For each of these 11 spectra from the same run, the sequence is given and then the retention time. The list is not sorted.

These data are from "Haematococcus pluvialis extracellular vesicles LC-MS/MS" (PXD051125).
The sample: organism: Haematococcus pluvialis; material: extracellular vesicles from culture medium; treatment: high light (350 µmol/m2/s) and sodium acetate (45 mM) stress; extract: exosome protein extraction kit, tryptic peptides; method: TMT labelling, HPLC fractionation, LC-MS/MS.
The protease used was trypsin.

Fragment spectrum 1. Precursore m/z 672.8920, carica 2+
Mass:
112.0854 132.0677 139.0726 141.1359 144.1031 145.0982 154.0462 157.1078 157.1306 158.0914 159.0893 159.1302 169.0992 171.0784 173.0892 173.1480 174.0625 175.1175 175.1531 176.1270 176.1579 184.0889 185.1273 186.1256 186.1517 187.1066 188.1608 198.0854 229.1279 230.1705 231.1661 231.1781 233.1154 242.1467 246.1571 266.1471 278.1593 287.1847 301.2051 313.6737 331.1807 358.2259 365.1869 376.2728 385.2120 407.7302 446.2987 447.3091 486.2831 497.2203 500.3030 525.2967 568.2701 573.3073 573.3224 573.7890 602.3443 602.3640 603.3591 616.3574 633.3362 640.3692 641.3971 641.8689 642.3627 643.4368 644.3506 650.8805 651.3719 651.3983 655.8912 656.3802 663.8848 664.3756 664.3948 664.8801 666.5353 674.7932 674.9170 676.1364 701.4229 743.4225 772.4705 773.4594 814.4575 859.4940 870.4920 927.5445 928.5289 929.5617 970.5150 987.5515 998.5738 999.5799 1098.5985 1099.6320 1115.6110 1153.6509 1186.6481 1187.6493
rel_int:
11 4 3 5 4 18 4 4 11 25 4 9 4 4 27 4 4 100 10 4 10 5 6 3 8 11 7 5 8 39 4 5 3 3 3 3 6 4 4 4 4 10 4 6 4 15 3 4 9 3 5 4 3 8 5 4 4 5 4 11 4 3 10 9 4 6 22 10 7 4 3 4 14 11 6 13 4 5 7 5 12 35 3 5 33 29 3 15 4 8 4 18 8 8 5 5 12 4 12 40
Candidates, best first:
#1 [+229.1629]-QQSAVALATAR [0.99]
Assigned peaks:
| m/z | ion |
|---|---|
| 112.09 | imm R-NH3 |
| 157.11 | y1-H2O |
| 158.09 | y1-NH3 |
| 173.09 | int. AT |
| 175.12 | y1 |
| 185.13 | int. AL |
| 229.13 | y2-NH3 |
| 230.17 | cleaved tag |
| 242.15 | int. AVA |
| 246.16 | y2 |
| 358.23 | b1 |
| 486.28 | b2 |
| 573.32 | b3 |
| 602.36 | y6 |
| 616.36 | a4 |
| 644.35 | b4 |
| 663.88 | p-H2O++ |
| 664.38 | p-NH3++ |
| 664.88 | p-NH3++ M+1 |
| 701.42 | y7 |
| 743.42 | b5 |
| 772.47 | y8 |
| 814.46 | b6 |
| 859.49 | y9 |
| 927.54 | b7 |
| 970.52 | y10-NH3 |
| 987.55 | y10 |
| 998.57 | b8 |
| 999.58 | b8 M+1 |
| 1099.63 | b9 |
| 1153.65 | b10-NH3 |
Elution time: 23.6 minutes

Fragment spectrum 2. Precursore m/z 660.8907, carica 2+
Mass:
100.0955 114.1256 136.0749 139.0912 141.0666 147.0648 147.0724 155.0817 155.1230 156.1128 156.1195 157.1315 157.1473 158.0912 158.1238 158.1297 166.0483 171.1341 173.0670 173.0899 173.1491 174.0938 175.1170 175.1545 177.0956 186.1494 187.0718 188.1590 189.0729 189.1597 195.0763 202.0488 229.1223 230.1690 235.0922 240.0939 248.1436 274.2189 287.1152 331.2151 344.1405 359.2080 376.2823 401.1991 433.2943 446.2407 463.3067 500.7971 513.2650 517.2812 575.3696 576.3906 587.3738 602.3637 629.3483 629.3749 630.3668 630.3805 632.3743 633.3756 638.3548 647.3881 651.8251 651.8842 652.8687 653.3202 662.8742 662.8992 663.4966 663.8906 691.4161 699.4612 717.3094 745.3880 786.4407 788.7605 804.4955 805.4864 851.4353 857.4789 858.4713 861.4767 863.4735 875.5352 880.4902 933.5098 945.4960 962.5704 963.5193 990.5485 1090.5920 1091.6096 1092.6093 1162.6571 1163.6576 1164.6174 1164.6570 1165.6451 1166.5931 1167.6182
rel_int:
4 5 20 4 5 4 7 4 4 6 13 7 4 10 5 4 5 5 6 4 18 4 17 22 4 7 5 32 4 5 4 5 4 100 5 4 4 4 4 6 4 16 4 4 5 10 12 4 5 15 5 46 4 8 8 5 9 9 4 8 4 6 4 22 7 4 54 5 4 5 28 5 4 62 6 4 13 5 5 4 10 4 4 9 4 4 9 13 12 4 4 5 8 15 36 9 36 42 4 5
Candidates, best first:
#1 [+229.1629]-ESALDLSK[+229.1629] [0.99]
Assigned peaks:
| m/z | ion |
|---|---|
| 230.17 | cleaved tag |
| 331.22 | a1 |
| 359.21 | b1 |
| 376.28 | y1 |
| 446.24 | b2 |
| 463.31 | y2 |
| 517.28 | b3 |
| 576.39 | y3 |
| 602.36 | a4 |
| 630.37 | b4 |
| 651.88 | p-H2O++ |
| 691.42 | y4 |
| 745.39 | b5 |
| 804.50 | y5 |
| 858.47 | b6 |
| 875.54 | y6 |
| 945.50 | b7 |
| 962.57 | y7 |
Elution time: 32.1 minutes

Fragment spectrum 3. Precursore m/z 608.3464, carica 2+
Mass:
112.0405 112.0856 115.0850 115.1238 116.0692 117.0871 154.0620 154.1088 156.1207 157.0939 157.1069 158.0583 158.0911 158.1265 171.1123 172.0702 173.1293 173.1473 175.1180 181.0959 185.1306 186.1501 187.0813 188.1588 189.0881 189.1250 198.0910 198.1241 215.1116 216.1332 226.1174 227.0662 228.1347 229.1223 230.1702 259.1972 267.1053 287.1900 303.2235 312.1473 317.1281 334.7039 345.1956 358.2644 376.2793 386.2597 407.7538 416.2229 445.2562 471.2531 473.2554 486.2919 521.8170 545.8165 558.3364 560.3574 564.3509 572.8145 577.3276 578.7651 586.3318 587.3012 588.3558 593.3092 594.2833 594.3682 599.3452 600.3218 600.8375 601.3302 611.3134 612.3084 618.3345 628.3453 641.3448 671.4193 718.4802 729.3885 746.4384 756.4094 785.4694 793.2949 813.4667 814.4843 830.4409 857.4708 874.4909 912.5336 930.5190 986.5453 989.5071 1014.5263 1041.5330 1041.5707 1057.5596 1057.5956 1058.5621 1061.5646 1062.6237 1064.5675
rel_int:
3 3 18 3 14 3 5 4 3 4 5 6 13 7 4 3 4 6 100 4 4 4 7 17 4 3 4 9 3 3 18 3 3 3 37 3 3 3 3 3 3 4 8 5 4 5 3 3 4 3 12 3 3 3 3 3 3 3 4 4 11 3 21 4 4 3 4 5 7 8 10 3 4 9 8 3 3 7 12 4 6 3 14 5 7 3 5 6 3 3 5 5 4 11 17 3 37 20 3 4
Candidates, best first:
#1 [+229.1629]-GVTTPQVER [0.99]
Assigned peaks:
| m/z | ion |
|---|---|
| 112.09 | imm R-NH3 |
| 157.11 | y1-H2O |
| 158.09 | y1-NH3 |
| 175.12 | y1 |
| 230.17 | cleaved tag |
| 259.20 | a1 |
| 287.19 | b1 |
| 358.26 | a2 |
| 386.26 | b2 |
| 560.36 | a4 |
| 588.36 | b4 |
| 599.35 | p-H2O++ |
| 611.31 | y5-NH3 |
| 628.35 | y5 |
| 729.39 | y6 |
| 785.47 | a6 |
| 813.47 | b6 |
| 830.44 | y7 |
| 912.53 | b7 |
| 1041.57 | b8 |
Elution time: 18.9 minutes

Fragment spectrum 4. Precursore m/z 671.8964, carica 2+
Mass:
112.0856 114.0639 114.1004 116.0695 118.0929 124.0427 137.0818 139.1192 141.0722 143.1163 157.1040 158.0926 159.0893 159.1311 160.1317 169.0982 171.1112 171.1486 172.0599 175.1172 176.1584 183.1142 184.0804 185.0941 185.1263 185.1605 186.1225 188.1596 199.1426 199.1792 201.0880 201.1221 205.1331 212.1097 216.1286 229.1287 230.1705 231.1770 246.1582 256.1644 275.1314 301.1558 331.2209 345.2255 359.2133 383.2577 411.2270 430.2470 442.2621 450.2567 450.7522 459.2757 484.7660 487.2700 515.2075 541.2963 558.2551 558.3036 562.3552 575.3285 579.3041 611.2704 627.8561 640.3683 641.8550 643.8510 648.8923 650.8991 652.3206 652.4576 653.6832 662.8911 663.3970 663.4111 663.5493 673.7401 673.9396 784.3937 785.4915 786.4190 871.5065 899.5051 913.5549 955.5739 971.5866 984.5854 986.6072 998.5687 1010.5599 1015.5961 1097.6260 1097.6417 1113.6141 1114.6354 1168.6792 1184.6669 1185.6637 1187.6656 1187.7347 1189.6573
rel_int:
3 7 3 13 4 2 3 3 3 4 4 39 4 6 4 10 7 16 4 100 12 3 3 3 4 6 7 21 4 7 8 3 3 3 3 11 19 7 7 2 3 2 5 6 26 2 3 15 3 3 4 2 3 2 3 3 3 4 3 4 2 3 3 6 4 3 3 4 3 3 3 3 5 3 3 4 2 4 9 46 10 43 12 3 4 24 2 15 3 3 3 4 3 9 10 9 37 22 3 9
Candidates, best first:
#1 [+229.1629]-EAGADLLVVAR [0.99]
Assigned peaks:
| m/z | ion |
|---|---|
| 112.09 | imm R-NH3 |
| 143.12 | int. VA-CO |
| 158.09 | y1-NH3 |
| 171.11 | int. VA |
| 171.15 | int. VV-CO |
| 175.12 | y1 |
| 199.14 | int. VV |
| 229.13 | y2-NH3 |
| 230.17 | cleaved tag |
| 246.16 | y2 |
| 331.22 | a1 |
| 345.23 | y3 |
| 359.21 | b1 |
| 430.25 | b2 |
| 459.28 | a3 |
| 487.27 | b3 |
| 558.30 | b4 |
| 662.89 | p-H2O++ |
| 663.40 | p-NH3++ |
| 785.49 | y7 |
| 786.42 | b6 |
| 871.51 | a7 |
| 899.51 | b7 |
| 913.55 | y9 |
| 984.59 | y10 |
| 998.57 | b8 |
| 1097.64 | b9 |
| 1168.68 | b10 |
Elution time: 37.8 minutes

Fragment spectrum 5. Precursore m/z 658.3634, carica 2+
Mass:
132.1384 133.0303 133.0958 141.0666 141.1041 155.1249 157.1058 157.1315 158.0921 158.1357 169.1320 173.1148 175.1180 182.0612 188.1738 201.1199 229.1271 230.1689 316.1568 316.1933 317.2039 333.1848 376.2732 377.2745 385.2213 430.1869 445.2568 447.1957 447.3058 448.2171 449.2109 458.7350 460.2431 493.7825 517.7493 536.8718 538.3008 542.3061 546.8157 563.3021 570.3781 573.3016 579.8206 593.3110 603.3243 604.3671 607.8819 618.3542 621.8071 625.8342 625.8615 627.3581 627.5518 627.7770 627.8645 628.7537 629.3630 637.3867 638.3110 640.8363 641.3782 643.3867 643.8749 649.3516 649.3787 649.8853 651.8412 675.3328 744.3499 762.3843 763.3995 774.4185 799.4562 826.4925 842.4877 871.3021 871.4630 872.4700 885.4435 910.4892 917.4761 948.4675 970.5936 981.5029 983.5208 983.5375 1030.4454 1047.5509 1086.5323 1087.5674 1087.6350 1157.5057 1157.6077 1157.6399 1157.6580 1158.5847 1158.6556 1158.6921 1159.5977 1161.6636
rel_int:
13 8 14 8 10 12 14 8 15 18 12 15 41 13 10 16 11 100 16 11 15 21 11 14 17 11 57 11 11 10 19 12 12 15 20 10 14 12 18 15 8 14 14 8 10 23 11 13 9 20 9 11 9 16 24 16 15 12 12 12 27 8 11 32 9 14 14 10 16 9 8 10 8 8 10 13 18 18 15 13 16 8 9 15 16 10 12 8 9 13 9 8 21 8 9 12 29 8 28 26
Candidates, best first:
#1 [+229.1629]-SQPVGGLDSAR [0.99]
Assigned peaks:
| m/z | ion |
|---|---|
| 157.11 | y1-H2O |
| 158.09 | y1-NH3 |
| 175.12 | y1 |
| 229.13 | y2-NH3 |
| 230.17 | cleaved tag |
| 316.16 | y3-NH3 |
| 317.20 | b1 |
| 333.18 | y3 |
| 445.26 | b2 |
| 448.22 | y4 |
| 542.31 | b3 |
| 641.38 | b4 |
| 649.35 | p-H2O++ |
| 675.33 | y7 |
| 774.42 | y8 |
| 871.46 | y9 |
| 872.47 | y9 M+1 |
| 981.50 | y10-H2O |
| 983.54 | b8 |
Elution time: 19.2 minutes

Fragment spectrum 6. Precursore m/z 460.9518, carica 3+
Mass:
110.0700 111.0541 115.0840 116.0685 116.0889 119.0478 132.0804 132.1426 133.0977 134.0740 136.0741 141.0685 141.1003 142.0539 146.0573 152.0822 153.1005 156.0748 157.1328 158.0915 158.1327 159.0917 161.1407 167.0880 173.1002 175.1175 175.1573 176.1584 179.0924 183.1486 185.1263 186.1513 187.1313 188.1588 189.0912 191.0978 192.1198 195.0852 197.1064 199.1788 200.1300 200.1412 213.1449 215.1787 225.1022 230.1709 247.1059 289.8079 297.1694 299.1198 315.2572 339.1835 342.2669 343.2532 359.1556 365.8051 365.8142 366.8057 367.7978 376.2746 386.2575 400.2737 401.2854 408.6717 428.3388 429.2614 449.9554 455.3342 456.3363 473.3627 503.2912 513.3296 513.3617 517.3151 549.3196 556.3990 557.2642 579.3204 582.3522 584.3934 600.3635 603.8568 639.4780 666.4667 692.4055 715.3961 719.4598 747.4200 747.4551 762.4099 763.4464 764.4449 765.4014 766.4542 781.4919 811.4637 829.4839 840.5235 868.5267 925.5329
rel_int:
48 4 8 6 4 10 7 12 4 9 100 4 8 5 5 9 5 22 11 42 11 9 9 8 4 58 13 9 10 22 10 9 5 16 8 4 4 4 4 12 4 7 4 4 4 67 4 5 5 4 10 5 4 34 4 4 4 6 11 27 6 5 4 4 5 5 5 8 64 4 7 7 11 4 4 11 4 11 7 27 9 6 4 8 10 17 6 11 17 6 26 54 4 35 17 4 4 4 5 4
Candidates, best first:
#1 [+229.1629]-IIPIDSHK[+229.1629] [0.90]
Assigned peaks:
| m/z | ion |
|---|---|
| 110.07 | imm H |
| 230.17 | cleaved tag |
| 315.26 | a1 |
| 343.25 | b1 |
| 376.27 | y1 |
| 428.34 | a2 |
| 456.34 | b2 |
| 503.29 | b7++ |
| 513.33 | y2 |
| 582.35 | y3-H2O |
| 600.36 | y3 |
| 666.47 | b4 |
| 715.40 | y4 |
| 781.49 | b5 |
| 811.46 | y5-NH3 |
| 868.53 | b6 |
| 925.53 | y6 |
Elution time: 31.6 minutes

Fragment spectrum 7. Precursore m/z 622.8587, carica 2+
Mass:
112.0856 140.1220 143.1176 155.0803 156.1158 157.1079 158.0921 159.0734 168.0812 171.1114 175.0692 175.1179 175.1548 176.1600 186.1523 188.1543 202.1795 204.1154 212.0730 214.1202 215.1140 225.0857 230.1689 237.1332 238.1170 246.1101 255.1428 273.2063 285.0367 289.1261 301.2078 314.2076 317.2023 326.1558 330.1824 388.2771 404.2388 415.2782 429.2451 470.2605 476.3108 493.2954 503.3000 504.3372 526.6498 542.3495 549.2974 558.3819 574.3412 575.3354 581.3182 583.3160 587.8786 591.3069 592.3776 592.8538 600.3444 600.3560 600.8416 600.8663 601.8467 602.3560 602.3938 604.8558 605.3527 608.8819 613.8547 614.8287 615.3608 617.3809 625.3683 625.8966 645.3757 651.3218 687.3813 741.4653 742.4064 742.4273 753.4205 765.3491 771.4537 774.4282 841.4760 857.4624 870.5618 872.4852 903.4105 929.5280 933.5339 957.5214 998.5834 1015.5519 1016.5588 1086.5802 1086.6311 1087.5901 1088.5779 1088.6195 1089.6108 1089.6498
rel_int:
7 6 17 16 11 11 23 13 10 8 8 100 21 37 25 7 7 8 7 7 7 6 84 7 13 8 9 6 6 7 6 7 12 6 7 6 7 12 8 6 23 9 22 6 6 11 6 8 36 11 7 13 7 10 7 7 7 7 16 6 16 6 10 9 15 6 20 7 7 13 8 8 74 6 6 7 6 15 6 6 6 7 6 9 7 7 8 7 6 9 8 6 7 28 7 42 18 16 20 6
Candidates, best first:
#1 [+229.1629]-SSVAAPGTGIR [0.99]
Assigned peaks:
| m/z | ion |
|---|---|
| 112.09 | imm R-NH3 |
| 157.11 | y1-H2O |
| 158.09 | y1-NH3 |
| 175.12 | y1 |
| 230.17 | cleaved tag |
| 317.20 | b1 |
| 404.24 | b2 |
| 429.25 | y4-NH3 |
| 503.30 | b3 |
| 574.34 | b4 |
| 583.32 | y6-NH3 |
| 600.34 | y6 |
| 613.85 | p-H2O++ |
| 617.38 | a5 |
| 645.38 | b5 |
| 742.43 | b6 |
| 841.48 | y9 |
| 929.53 | a9 |
| 957.52 | b9 |
Elution time: 19.7 minutes

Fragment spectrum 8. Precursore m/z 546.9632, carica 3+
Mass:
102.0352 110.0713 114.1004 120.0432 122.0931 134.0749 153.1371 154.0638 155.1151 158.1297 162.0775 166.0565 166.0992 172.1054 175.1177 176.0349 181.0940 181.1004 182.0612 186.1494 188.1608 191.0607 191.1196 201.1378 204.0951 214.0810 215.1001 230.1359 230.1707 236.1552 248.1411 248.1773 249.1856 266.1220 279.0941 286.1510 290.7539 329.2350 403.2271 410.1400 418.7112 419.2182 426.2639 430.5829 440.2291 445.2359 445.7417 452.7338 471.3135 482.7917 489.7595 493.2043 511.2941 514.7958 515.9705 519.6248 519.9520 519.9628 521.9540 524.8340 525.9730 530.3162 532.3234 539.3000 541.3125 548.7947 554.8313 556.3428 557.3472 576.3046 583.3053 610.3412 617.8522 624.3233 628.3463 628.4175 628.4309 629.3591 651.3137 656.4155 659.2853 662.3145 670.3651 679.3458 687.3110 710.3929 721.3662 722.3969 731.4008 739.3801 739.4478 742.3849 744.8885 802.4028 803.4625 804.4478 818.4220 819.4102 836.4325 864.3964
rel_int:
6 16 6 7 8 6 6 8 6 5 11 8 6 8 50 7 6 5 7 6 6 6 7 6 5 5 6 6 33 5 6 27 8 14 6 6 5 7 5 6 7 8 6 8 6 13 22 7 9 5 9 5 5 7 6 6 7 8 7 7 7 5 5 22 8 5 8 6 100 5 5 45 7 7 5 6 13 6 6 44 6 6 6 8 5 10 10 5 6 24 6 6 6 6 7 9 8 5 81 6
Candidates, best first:
#1 [+229.1629]-VLDVM[+15.9949]PEAVHQR [0.99]
Assigned peaks:
| m/z | ion |
|---|---|
| 110.07 | imm H |
| 175.12 | y1 |
| 215.10 | int. DV |
| 230.17 | cleaved tag |
| 266.12 | int. HQ |
| 286.15 | y2-NH3 |
| 329.24 | b1 |
| 440.23 | y3 |
| 539.30 | y4 |
| 557.35 | b3 |
| 610.34 | y5 |
| 628.42 | a4 |
| 656.42 | b4 |
| 721.37 | y6-H2O |
| 739.38 | y6 |
| 739.45 | b5-CH4SO |
| 803.46 | b5 |
| 818.42 | y7-H2O |
| 819.41 | y7-NH3 |
| 836.43 | y7 |
Elution time: 27.5 minutes

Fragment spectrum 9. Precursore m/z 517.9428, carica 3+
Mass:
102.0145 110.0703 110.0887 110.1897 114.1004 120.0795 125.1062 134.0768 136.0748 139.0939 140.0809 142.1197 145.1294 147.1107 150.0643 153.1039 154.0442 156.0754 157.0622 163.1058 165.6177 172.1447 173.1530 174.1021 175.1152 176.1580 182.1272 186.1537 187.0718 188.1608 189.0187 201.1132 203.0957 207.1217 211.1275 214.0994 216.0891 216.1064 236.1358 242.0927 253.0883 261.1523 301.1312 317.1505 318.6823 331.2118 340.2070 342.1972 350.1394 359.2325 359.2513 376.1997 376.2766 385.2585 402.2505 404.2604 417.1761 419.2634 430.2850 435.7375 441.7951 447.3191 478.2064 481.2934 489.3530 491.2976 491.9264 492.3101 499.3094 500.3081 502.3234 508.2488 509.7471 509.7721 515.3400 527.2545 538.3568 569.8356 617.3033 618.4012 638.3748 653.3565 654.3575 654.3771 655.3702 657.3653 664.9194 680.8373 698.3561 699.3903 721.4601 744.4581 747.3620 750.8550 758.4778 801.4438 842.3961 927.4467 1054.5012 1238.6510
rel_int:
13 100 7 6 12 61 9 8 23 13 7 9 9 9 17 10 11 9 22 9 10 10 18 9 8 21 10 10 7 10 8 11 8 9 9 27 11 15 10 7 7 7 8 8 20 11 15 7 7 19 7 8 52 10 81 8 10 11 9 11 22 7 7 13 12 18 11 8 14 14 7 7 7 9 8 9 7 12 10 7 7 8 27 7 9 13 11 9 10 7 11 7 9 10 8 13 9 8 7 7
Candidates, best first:
#1 [+229.1629]-TAPHDFYDK[+229.1629] [0.99]
Assigned peaks:
| m/z | ion |
|---|---|
| 110.07 | imm H |
| 120.08 | imm F |
| 136.07 | imm Y |
| 318.68 | b4++ |
| 331.21 | b1 |
| 350.14 | int. PHD |
| 359.25 | y1-NH3 |
| 376.20 | b5++ |
| 376.28 | y1 |
| 402.25 | b2 |
| 481.29 | b3-H2O |
| 491.30 | y2 |
| 499.31 | b3 |
| 527.25 | y6++ |
| 654.36 | y3 |
| 801.44 | y4 |
Elution time: 26.2 minutes

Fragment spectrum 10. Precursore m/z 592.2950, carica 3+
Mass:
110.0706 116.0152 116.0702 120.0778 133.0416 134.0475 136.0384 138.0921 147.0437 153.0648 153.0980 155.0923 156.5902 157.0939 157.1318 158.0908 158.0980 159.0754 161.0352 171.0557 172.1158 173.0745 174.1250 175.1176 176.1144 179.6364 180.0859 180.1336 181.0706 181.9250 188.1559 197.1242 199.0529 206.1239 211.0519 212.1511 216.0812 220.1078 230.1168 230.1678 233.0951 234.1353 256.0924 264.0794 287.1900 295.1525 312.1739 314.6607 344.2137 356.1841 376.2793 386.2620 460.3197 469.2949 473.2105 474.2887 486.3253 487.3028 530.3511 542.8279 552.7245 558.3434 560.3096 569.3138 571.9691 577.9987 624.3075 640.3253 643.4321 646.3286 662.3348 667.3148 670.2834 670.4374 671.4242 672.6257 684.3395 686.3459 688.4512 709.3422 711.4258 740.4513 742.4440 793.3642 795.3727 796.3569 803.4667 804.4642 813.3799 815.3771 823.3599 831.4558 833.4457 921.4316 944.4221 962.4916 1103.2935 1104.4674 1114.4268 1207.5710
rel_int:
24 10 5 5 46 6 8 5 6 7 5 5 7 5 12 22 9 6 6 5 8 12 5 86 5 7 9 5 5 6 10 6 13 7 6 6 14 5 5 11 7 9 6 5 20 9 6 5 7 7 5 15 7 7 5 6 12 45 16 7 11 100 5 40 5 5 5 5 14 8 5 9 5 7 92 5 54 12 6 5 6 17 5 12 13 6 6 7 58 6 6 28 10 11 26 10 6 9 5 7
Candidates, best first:
#1 [+229.1629]-GVTALC[+57.0215]MEDGTVHR [0.99]
Assigned peaks:
| m/z | ion |
|---|---|
| 110.07 | imm H |
| 133.04 | imm C(cam) |
| 156.59 | y2++ |
| 158.09 | y1-NH3 |
| 159.08 | int. GT |
| 175.12 | y1 |
| 206.12 | y3++ |
| 230.17 | cleaved tag |
| 287.19 | b1 |
| 295.15 | y2-NH3 |
| 312.17 | y2 |
| 386.26 | b2 |
| 469.29 | b3-H2O |
| 487.30 | b3 |
| 552.72 | y9++ |
| 558.34 | b4 |
| 569.31 | y5 |
| 643.43 | a5 |
| 667.31 | y6-NH3 |
| 671.42 | b5 |
| 684.34 | y6 |
| 795.37 | y7-H2O |
| 796.36 | y7-NH3 |
| 813.38 | y7 |
| 831.46 | b6 |
| 944.42 | y8 |
| 962.49 | b7 |
| 1104.47 | y9 |
Elution time: 28.8 minutes

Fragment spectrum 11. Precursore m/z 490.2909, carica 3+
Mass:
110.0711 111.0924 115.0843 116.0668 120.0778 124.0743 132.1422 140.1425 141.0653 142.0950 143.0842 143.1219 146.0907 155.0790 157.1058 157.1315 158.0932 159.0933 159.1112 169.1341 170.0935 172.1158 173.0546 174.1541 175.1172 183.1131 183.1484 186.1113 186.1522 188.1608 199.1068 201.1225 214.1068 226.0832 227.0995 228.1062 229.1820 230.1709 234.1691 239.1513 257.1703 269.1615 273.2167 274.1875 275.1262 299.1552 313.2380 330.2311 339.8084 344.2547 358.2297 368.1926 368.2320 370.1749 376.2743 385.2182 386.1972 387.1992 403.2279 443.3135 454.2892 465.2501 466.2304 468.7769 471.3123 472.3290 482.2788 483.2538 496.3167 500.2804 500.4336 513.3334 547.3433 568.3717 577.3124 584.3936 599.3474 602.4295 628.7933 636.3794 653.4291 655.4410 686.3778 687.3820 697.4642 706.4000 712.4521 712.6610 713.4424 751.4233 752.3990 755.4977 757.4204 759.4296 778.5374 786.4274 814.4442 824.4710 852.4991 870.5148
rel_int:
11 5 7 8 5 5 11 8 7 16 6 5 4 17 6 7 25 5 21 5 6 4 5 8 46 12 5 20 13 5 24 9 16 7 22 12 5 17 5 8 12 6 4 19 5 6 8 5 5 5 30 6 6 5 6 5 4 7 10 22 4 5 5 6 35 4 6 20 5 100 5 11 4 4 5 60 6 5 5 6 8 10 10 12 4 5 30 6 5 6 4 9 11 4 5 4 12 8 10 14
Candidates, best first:
#1 [+229.1629]-QLLAGASVPEVR [0.99]
Assigned peaks:
| m/z | ion |
|---|---|
| 157.11 | y1-H2O |
| 158.09 | y1-NH3 |
| 175.12 | y1 |
| 199.11 | int. PE-CO |
| 227.10 | int. PE |
| 230.17 | cleaved tag |
| 274.19 | y2 |
| 330.23 | a1 |
| 358.23 | b1 |
| 385.22 | y3-H2O |
| 386.20 | y3-NH3 |
| 403.23 | y3 |
| 443.31 | a2 |
| 454.29 | b2-NH3 |
| 471.31 | b2 |
| 482.28 | y4-H2O |
| 483.25 | y4-NH3 |
| 500.28 | y4 |
| 584.39 | b3 |
| 599.35 | y5 |
| 655.44 | b4 |
| 686.38 | y6 |
| 712.45 | b5 |
| 757.42 | y7 |
| 814.44 | y8 |
| 852.50 | b7-H2O |
| 870.51 | b7 |
Elution time: 37.0 minutes